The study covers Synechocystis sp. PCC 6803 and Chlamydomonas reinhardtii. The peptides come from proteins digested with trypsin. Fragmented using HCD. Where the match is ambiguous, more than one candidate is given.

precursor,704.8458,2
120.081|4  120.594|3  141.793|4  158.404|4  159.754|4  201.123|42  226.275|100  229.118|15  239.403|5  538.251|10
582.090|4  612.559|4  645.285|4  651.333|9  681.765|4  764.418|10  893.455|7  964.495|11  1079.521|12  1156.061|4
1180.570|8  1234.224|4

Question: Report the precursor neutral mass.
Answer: Evaluating 2 × (m/z − 1.00728) gives 1407.677 Da.

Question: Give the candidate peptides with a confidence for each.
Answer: {"DLTDAQ[Deamidated]ILDFEK": "99%"}

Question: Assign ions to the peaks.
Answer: Imm-F = 120.081 | a2 = 201.123 | b2 = 229.118 | y4 = 538.251 | y5 = 651.333 | y6 = 764.418 | y7 = 893.455 | y8 = 964.495 | y9 = 1079.521 | y10 = 1180.570

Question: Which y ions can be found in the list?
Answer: y4, y5, y6, y7, y8, y9 and y10.